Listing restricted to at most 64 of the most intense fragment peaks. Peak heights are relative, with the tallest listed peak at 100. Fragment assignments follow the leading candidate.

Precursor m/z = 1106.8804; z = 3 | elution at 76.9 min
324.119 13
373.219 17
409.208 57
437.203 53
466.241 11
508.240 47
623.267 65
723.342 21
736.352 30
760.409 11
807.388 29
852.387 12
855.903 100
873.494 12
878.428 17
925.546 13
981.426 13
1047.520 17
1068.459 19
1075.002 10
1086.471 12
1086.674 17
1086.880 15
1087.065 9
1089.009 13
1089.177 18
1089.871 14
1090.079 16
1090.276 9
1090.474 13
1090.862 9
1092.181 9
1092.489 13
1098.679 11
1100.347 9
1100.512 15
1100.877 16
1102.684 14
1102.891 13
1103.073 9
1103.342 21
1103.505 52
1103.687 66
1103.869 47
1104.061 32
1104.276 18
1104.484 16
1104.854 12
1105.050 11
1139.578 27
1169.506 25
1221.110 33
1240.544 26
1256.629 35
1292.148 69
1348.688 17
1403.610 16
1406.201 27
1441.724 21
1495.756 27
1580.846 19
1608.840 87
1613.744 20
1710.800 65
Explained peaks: [(324.119, "b3"), (409.208, "a4"), (437.203, "b4"), (466.241, "y3"), (508.240, "b5"), (623.267, "b6"), (723.342, "y6"), (736.352, "b7"), (807.388, "b8"), (852.387, "y7"), (855.903, "y15++"), (878.428, "b9"), (981.426, "y8"), (1047.520, "y18++"), (1068.459, "y9"), (1100.877, "precursor-H2O+++"), (1104.061, "y19++"), (1139.578, "y20++"), (1169.506, "y10"), (1221.110, "y21++"), (1240.544, "y11"), (1256.629, "y22++"), (1292.148, "y23++"), (1348.688, "y24++"), (1403.610, "y12"), (1406.201, "y25++"), (1441.724, "y26++"), (1495.756, "b14"), (1580.846, "a15"), (1608.840, "b15"), (1613.744, "y14"), (1710.800, "y15")]
Best match: [-17.0265]-QPDIADIAAYALNRLPPLYATSEEGAEYQR 0.99
Modifications: cyclisation to pyroglutamate on the N-terminus
Error: -0.3 ppm
Explained intensity: 66%
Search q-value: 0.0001
From protein: Slr1970 protein (slr1970, P74113)
Order not shown by the fragments: Q1-D3, N13-R14, P17-L18, G25-E27, Y28-R30

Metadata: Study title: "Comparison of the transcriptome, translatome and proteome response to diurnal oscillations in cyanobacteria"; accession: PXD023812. The sample derives from Synechocystis sp. PCC 6803 substr. GT-I. Recorded for this sample: strain: PCC 6803 substrain GT-I; material: cells; medium: BG-11; setting: turbidostat photobioreactor, artificial day-night light regime, 7% CO2. Digestion enzyme: trypsin. The mass spectrometer used was Q Exactive HF, with HCD as the fragmentation method.